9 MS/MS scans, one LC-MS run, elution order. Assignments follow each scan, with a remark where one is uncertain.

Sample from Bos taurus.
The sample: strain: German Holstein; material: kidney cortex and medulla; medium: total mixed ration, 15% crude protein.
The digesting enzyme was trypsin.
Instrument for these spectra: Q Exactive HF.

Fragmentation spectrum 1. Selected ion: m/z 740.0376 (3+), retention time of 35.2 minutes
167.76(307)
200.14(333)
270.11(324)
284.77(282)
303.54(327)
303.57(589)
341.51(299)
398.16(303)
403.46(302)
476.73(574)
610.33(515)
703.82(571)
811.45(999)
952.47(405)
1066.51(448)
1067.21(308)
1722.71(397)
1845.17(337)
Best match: KPEELTIPGDAGGPC(pam)APHTQK as its M+1 isotope
Estimated confidence: 60%
Ions assigned:
mz,ion
270.11,int(PGD)
398.16,int(PGDAG)
476.73,y8^2+
610.33,y5
703.82,y14^2+
811.45,b7
952.47,y8
1066.51,y10

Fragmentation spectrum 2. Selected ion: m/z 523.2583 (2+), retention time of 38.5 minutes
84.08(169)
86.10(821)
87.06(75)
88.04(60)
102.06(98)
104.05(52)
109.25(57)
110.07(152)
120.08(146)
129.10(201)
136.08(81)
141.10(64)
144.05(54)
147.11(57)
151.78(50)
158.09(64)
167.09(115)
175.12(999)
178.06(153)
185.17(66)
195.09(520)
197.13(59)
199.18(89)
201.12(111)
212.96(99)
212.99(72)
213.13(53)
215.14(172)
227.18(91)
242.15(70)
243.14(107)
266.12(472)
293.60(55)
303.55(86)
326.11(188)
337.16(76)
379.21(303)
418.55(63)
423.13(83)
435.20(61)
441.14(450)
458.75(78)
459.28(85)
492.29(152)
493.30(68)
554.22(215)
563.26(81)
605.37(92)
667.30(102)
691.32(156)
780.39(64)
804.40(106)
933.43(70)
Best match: GHALLIDC(triox)R
Estimated confidence: 90%
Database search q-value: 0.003; Residues whose order the peaks leave open: G1-H2
Ions assigned:
mz,ion
86.10,imm(L/I)
88.04,imm(D)
110.07,imm(H)
158.09,y1-NH3
167.09,a2
175.12,y1
195.09,b2
199.18,int(LL-CO)
227.18,int(LL)
266.12,b3
326.11,y2
379.21,b4
423.13,y3-H2O
441.14,y3
492.29,b5
554.22,y4
605.37,b6
667.30,y5
780.39,y6

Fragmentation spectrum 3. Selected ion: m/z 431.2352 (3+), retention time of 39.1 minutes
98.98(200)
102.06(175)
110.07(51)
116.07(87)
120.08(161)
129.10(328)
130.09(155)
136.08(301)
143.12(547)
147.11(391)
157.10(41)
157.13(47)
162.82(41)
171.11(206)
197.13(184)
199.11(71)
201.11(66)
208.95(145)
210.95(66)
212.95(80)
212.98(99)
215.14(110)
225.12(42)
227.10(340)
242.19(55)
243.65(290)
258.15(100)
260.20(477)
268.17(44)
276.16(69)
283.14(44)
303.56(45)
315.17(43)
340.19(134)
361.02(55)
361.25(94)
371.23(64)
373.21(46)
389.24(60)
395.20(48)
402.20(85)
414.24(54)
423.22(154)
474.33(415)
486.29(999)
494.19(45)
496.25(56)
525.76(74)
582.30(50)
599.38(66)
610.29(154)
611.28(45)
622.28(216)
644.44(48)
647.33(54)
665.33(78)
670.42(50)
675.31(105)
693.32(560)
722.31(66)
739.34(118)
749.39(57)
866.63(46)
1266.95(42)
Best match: not identified

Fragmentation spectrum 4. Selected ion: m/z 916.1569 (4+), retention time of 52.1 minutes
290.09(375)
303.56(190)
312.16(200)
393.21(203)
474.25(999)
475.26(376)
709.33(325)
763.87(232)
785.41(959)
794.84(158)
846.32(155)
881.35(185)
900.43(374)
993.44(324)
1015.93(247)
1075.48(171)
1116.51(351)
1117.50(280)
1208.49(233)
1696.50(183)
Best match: DTEGENSQSFQGGEQGHQLPSESLSEDPVDPETK as its M+3 isotope
Estimated confidence: 55%
Ions assigned:
mz,ion
312.16,int(DPV)
393.21,y7^2+
474.25,y4
785.41,y7
900.43,y8
1116.51,y10

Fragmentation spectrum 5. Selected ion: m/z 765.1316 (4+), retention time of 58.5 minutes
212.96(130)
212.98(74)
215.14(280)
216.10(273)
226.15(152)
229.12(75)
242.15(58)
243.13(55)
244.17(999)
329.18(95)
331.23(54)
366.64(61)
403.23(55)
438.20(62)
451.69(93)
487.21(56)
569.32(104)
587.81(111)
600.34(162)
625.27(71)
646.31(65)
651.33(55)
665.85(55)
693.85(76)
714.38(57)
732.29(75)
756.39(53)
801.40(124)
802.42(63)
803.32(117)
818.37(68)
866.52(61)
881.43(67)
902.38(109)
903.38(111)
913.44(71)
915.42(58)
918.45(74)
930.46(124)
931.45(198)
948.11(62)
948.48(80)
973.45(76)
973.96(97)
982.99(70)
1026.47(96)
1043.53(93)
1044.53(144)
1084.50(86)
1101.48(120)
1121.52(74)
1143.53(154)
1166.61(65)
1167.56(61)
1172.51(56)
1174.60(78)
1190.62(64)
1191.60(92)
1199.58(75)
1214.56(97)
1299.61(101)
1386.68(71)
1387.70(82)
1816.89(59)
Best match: TLNSSAASQHPEYLVAPDPEHLEPIDPK as its M+2 isotope
Estimated confidence: 60%
Ions assigned:
mz,ion
215.14,b2
226.15,y2-H2O
244.17,y2
329.18,b3
569.32,y5
587.81,y10^2+
693.85,y12^2+
1174.60,y10
1386.68,y12

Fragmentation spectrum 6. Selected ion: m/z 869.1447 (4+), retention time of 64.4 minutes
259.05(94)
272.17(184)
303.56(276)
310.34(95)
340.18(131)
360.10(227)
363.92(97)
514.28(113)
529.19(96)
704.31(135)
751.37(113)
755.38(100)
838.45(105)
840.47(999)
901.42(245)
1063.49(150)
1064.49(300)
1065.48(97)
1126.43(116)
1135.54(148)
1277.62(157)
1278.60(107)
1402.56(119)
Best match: DIPELPEREEGEGEESDLQNAAYSNWNQPR as its M+1 isotope
Estimated confidence: 60%
Ions assigned:
mz,ion
272.17,y2
514.28,y4
901.42,y7
1064.49,y8
1135.54,y9

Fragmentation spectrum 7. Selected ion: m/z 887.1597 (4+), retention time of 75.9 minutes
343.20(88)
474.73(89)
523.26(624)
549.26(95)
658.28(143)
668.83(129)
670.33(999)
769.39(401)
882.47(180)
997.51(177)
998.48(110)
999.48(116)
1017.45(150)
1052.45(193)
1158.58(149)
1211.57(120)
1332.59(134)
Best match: ISFYM(ox)TNYGEEGTHVGSAAALDDTDLVFGQYR as its M+2 isotope
Estimated confidence: 50%
Runners-up: ISFYM(ox)TN(deam)YGEEGTHVGSAAALDDTDLVFGQYR as its M+1 isotope (5%)
Ions assigned for the leading candidate:
mz,ion
523.26,y4
658.28,b5
670.33,y5
769.39,y6
882.47,y7
997.51,y8

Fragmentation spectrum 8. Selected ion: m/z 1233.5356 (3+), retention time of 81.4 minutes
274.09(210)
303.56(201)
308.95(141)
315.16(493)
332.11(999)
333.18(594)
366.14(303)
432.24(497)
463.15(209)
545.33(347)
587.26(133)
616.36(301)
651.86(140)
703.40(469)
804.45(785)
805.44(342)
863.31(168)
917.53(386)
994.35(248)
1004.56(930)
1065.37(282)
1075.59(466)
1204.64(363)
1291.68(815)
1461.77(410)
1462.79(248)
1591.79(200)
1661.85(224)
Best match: SEDMPSSEMANDYEESSFAEGLSEASLTSALVEGK as its M+1 isotope
Estimated confidence: 95%
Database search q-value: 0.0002; Residues whose order the peaks leave open: S1-D3, P5-E8, N11-F18, A19-E20, G21-L22, E33-K35
Ions assigned:
mz,ion
315.16,y3-H2O
332.11,b3
333.18,y3
432.24,y4
463.15,b4
545.33,y5
616.36,y6
703.40,y7
804.45,y8
863.31,b8
917.53,y9
994.35,b9
1004.56,y10
1065.37,b10
1075.59,y11
1204.64,y12
1291.68,y13
1461.77,y15
1661.85,y17

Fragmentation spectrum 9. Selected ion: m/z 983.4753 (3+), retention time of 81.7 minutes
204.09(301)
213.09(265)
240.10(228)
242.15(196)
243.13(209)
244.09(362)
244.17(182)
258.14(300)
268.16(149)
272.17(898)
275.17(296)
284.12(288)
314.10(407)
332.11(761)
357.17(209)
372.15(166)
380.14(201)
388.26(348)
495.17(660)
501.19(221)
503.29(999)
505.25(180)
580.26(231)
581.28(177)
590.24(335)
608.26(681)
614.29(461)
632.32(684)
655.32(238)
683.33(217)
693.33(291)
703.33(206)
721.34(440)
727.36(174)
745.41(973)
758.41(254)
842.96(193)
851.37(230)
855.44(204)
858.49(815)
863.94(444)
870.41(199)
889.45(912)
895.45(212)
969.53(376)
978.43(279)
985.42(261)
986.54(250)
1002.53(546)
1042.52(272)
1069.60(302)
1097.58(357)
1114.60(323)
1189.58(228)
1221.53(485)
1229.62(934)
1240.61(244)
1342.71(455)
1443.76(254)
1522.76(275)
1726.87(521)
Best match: DSEYLLQENEPDATLDQQLLEDLQK as its M+1 isotope
Estimated confidence: 99%
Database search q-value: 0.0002; Residues whose order the peaks leave open: D1-E3, Q7-E8, N9-E10, P11-A13, Q24-K25
Ions assigned:
mz,ion
213.09,int(PD)
243.13,int(LE)
244.09,int(EN)
258.14,y2-NH3
275.17,y2
284.12,int(PDA)
314.10,b3-H2O
332.11,b3
357.17,int(LDQ)
372.15,int(QEN)
380.14,int(SEY)
388.26,y3
495.17,b4
501.19,int(QENE)
503.29,y4
580.26,a5
590.24,b5-H2O
608.26,b5
632.32,y5
703.33,b6-H2O
721.34,b6
745.41,y6
855.44,y15-NH3^2+
858.49,y7
863.94,y15^2+
969.53,y8-NH3
978.43,b8
986.54,y8
1097.58,y9-NH3
1114.60,y9
1221.53,b10
1229.62,y10
1342.71,y11
1443.76,y12
1726.87,y15